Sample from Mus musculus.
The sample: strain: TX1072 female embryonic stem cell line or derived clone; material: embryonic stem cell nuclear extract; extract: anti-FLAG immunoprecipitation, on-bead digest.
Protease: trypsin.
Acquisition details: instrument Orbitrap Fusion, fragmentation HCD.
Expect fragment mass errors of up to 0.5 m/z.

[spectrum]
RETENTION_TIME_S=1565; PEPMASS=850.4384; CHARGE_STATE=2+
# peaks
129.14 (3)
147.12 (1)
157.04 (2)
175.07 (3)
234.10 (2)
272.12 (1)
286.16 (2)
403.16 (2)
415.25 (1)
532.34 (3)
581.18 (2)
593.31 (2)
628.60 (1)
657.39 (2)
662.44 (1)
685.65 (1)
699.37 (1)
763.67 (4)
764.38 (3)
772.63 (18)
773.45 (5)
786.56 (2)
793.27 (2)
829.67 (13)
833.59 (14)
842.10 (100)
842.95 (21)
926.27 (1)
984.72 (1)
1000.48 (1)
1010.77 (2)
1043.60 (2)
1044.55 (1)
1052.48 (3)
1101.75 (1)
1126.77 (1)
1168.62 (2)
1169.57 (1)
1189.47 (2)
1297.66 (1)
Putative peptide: REELERILEENNR
How sure: 0.99
Elemental formula: C69H118N24O26 | Calculated mass: 1698.8649 Da | Error: -1.6 ppm | Bonds covered: 5 of 12 | Order not shown by the fragments: E3-E5, R6-E9, E10-N12
Peaks accounted for:
a1: 129.14
y1: 175.07
b2: 286.16
y4: 532.34
b5: 657.39
y12^2: 772.63
b9: 1168.62
b9 M+1: 1169.57